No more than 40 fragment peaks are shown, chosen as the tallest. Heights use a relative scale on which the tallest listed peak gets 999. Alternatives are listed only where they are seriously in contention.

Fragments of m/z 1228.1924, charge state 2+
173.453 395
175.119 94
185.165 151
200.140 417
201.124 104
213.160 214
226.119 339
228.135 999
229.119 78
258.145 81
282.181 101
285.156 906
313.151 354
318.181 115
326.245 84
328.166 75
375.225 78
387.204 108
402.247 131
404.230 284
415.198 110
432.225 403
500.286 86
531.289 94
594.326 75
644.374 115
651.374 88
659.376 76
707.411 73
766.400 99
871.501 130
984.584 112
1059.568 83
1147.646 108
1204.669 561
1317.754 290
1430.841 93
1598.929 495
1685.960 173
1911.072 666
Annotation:
228.135 b2
285.156 b3
1911.072 y17
1204.669 y10
1598.929 y14
200.140 a2
432.225 b4
313.151 int. PQS
226.119 int. PQ
1317.754 y11
404.230 a4
1685.960 y15
402.247 y3
871.501 y7
644.374 y5
318.181 int. IGF
984.584 y8
415.198 b4-NH3
1147.646 y9
282.181 int. PAL
531.289 y4
175.119 y1
1430.841 y12
659.376 y11²⁺
594.326 int. PQSPAL
707.411 y12-NH3²⁺
Leading candidate: NIGFIPQSPALLGYLNILENIR
Probability correct: 99%
Chemical formula: C114H183N29O31; Theoretical neutral mass: 2454.3635 Da; Error: +2.8 ppm; Share of listed intensity explained: 81%; Bond coverage: 16 of 21; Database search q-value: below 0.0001; Species: Fusobacterium nucleatum; Measured neutral mass: 2454.370 Da

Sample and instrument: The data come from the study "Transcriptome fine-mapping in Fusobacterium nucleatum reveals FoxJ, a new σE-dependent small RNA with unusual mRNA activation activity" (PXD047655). Derived from Fusobacterium nucleatum subsp. nucleatum ATCC 23726. Sample conditions: strain: ATCC 23726; material: cells; genome: NZ_CP028109.1. Digestion protease: trypsin. Acquisition: HCD on Orbitrap Fusion.